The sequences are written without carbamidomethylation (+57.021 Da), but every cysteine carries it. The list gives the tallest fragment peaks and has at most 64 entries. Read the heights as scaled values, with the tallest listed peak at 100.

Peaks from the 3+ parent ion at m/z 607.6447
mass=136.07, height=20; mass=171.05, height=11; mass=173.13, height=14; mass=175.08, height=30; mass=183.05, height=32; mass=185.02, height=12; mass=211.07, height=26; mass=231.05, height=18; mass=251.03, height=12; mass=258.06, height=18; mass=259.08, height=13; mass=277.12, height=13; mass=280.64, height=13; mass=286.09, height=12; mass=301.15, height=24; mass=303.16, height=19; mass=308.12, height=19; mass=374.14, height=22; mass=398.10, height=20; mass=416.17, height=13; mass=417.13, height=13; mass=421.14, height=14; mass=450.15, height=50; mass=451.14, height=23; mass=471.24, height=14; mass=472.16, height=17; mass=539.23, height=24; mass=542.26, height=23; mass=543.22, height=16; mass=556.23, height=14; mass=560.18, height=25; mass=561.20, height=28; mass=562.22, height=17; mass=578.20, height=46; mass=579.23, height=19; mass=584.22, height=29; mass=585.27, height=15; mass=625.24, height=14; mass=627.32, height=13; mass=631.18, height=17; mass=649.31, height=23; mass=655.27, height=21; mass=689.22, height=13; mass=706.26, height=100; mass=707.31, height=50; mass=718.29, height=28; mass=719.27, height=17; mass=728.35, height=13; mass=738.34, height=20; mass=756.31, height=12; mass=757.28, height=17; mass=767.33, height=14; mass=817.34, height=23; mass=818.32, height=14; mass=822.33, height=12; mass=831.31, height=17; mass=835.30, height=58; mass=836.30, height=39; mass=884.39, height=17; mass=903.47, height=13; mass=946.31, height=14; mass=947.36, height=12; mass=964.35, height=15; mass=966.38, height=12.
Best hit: LPPLYATTEEGAQFQR
Certainty: 0.99
Elemental formula: C82H125N21O26 | Precursor mass error: +1.0 ppm | Intensity explained: 60% | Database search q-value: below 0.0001 | Protein match: Late competence development protein ComFB (Tery_1169, Q116P4) | Residues: 102-117 | Species: Trichodesmium erythraeum | Measured neutral mass: 1819.912 Da | Order taken from the database: L1-P2
What each peak is:
136.07  Y immonium
175.08  y1
183.05  a2
211.07  b2
286.09  y2-NH3
303.16  y2
308.12  b3
421.14  b4
450.15  y3
556.23  a5
560.18  y4-H2O
561.20  y4-NH3
578.20  y4
579.23  y4 iso1
584.22  b5
585.27  b5 iso1
627.32  a6
649.31  y5
655.27  b6
689.22  y6-NH3
706.26  y6
707.31  y6 iso1
728.35  a7
738.34  b7-H2O
756.31  b7
757.28  y13^2+
817.34  y7-H2O
835.30  y7
836.30  y7 iso1
964.35  y8

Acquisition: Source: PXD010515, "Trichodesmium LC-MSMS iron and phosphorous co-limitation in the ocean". The sample comes from Trichodesmium erythraeum IMS101. The sample: strain: IMS101. Proteolysis: trypsin. Which instrument? Orbitrap Fusion. Fragment masses are of low resolution, good to about 0.5 m/z.